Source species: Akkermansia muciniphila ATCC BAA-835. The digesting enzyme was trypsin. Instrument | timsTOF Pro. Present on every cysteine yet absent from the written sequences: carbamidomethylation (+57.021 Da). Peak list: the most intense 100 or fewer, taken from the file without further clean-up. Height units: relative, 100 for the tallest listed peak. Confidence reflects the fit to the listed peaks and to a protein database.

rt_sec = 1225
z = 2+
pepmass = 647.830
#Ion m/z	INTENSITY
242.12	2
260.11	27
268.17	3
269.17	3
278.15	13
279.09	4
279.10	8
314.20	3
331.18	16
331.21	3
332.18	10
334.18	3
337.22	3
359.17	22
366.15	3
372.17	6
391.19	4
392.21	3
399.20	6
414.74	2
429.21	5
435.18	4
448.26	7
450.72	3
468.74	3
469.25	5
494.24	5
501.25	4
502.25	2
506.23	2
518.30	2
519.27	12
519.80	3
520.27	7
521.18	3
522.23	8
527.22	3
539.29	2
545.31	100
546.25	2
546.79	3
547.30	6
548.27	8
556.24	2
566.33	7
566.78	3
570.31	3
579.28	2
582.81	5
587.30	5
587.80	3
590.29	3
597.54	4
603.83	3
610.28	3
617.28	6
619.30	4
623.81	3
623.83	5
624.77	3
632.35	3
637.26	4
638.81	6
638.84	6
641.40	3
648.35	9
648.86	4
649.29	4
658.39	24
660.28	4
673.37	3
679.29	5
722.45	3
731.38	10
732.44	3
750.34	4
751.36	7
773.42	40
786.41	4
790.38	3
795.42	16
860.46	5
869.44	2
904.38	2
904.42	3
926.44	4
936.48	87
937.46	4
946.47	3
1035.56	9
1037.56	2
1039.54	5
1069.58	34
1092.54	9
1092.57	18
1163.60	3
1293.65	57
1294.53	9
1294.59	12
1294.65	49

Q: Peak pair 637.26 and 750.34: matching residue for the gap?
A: gap=113.08; residue=leucine or isoleucine (L/I); residue mass=113.08

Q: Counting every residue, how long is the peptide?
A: The peptide is 12 residues long.

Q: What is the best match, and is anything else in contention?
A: MAGVYDIPGIMK - secure

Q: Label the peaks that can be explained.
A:
260.11	b3
268.17	int IPG
278.15	y2
359.17	b4
391.19	int AGVY
399.20	int PGIM
448.26	y4
468.74	y8^2
494.24	a5
522.23	b5
545.31	y5
546.79	y10^2
637.26	b6
638.81	prec-H2O^2
658.39	y6
750.34	b7
773.42	y7
904.42	b9
936.48	y8
1035.56	y9
1092.57	y10
1163.60	y11
1294.65	prec

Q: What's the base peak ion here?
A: The peak at m/z 545.31 is y5: the last 5 residues (PGIMK), charge 1+.

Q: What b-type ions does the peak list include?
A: b3, b4, b5, b6, b7 and b9.

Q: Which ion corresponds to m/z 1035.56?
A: That peak, m/z 1035.56, is y9: the last 9 residues (VYDIPGIMK), charge 1+.